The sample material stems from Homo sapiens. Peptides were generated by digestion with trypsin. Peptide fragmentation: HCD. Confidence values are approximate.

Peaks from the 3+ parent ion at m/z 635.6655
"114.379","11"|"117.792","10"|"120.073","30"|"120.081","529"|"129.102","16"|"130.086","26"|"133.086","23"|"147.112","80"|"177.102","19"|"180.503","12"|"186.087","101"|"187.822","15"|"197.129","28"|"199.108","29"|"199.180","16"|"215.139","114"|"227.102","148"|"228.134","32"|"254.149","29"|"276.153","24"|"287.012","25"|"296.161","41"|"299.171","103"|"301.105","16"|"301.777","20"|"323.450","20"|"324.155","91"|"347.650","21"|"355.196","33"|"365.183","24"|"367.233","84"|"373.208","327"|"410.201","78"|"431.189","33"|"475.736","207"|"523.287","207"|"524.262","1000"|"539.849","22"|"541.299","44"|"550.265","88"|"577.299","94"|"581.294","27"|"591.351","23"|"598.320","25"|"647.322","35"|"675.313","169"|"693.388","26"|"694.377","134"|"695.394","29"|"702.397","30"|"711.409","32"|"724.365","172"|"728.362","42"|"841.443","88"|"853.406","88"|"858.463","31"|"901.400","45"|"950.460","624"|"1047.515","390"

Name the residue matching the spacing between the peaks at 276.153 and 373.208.
Gap 97.055: proline (P), residue mass 97.053.

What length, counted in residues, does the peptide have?
Length: 17 residues.

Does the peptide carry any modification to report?
Nope.

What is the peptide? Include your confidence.
1) EIANLLGFPPEFGFPEK: 0.98

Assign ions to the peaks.
147.112 (y1), 276.153 (y2), 373.208 (y3), 577.299 (y5), 724.365 (y6), 853.406 (y7), 950.460 (y8), 475.736 (y8++), 1047.515 (y9), 524.262 (y9++), 541.299 (b5), 711.409 (b7), 858.463 (b8), 129.102 (y1-H2O), 130.086 (y1-NH3), 355.196 (y3-H2O), 296.161 (b3-H2O), 410.201 (b4-H2O), 523.287 (b5-H2O), 693.388 (b7-H2O), 694.377 (b7-NH3), 841.443 (b8-NH3), 215.139 (a2), 186.087 (internal AN), 199.108 (internal PE-CO), 227.102 (internal PE), 228.134 (internal NL), 299.171 (internal IAN), 324.155 (internal PPE), 431.189 (internal PEFG), 675.313 (internal PPEFGF), 120.081 (imm(F))

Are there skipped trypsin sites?
No, none.